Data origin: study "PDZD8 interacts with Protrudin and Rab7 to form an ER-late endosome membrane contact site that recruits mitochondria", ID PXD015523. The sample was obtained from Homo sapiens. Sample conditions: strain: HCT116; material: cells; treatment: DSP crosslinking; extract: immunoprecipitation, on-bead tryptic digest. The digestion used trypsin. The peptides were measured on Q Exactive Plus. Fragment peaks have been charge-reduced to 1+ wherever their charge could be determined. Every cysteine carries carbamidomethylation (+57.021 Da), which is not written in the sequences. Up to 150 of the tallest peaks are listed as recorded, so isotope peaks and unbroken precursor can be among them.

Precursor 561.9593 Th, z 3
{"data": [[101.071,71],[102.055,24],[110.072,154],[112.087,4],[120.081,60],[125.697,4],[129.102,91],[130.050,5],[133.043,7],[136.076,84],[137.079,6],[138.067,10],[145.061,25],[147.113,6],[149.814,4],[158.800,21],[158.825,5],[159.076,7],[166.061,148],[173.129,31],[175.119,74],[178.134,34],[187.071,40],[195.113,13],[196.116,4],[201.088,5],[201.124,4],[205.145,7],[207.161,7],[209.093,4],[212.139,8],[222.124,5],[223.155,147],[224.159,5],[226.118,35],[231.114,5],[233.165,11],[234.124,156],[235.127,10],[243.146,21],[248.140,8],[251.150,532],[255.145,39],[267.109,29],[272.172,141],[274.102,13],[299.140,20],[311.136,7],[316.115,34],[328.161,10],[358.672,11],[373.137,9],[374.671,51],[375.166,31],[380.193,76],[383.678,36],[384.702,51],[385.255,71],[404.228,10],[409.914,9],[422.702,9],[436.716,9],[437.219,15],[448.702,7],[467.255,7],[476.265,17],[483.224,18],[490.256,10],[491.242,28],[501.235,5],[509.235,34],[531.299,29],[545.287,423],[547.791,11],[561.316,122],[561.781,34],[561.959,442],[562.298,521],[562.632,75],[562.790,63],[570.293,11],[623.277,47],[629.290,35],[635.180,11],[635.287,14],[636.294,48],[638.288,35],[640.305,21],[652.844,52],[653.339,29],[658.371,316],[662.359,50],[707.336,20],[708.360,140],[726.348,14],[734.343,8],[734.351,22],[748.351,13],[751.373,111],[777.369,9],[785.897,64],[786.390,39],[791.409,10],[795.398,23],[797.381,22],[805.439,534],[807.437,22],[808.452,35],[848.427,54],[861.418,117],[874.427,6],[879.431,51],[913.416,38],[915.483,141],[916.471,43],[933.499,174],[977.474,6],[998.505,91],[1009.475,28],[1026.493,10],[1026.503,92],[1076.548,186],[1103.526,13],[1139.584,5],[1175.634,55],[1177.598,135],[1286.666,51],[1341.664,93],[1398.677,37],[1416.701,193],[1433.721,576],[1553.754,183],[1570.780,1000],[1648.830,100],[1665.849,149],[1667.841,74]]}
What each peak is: [(101.071, "imm Q"), (102.055, "imm E"), (110.072, "imm H"), (112.087, "imm R-17"), (120.081, "imm F"), (133.043, "imm C(cam)"), (175.119, "y1"), (223.155, "a2"), (224.159, "a2 isotope"), (243.146, "internal-NK"), (251.150, "b2"), (255.145, "y2-17"), (267.109, "internal-HE"), (272.172, "y2"), (373.137, "internal-EEN"), (380.193, "b3"), (385.255, "y3"), (404.228, "internal-KQF"), (467.255, "y7^2+"), (509.235, "b4"), (531.299, "y8^2+"), (545.287, "y4"), (561.959, "prec^3+"), (562.298, "prec^3+ isotope"), (562.632, "prec^3+ 2nd isotope"), (570.293, "b9^2+"), (623.277, "b5"), (652.844, "y10^2+"), (658.371, "y5"), (708.360, "y11-18^2+"), (734.351, "b6-17"), (751.373, "b6"), (785.897, "y12^2+"), (805.439, "y6"), (861.418, "b7-18"), (879.431, "b7"), (916.471, "y7-17"), (933.499, "y7"), (998.505, "a8"), (1009.475, "b8-17"), (1026.503, "b8"), (1139.584, "b9"), (1175.634, "y9"), (1286.666, "y10-18"), (1416.701, "y11-17"), (1433.721, "y11"), (1553.754, "y12-17"), (1570.780, "y12")]
Sequences that fit:
#1 LHEENKQFLCIPR | 0.99
Modified residues: only the fixed ones
Formula: C74H118N22O21S
Error: -0.1 ppm
Matched intensity: 70%
Backbone bonds with an ion: 12 of 12
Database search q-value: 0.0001
Measured neutral mass: 1682.856 Da